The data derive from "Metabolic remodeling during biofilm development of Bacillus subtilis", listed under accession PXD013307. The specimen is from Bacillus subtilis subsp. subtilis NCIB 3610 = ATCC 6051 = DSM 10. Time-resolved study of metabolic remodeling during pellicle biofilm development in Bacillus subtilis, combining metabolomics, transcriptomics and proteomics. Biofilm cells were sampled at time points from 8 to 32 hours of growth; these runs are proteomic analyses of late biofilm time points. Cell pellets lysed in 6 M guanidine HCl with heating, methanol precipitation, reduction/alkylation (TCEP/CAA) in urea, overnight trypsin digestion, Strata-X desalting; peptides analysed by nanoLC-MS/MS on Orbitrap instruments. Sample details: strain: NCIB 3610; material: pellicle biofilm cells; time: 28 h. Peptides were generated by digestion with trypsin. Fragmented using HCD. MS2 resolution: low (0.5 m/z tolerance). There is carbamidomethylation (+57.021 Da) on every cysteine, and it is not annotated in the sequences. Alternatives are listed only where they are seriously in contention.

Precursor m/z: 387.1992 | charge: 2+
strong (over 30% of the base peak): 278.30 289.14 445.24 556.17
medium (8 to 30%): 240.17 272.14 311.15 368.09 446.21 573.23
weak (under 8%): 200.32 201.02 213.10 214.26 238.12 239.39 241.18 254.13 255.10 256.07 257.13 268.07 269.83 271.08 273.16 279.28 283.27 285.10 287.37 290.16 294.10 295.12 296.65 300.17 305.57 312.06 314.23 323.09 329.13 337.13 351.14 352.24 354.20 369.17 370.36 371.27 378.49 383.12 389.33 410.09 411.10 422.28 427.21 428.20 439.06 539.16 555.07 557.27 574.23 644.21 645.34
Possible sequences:
1) EAQGVNR | 90%
PTMs: none | Chemical formula: C30H52N12O12 | Theoretical neutral mass: 772.3828 Da | Share of listed intensity explained: 58% | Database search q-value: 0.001 | Residues whose order the peaks leave open: G4-V5, N6-R7
Interpreted peaks: 201.02 is b(2) | 272.14 is y(2)-NH3 | 289.14 is y(2) | 311.15 is b(3)-H2O | 368.09 is b(4)-H2O | 428.20 is y(4)-NH3 | 445.24 is y(4) | 446.21 is y(4) M+1 | 573.23 is y(5) | 574.23 is y(5) M+1 | 644.21 is y(6) | 645.34 is y(6) M+1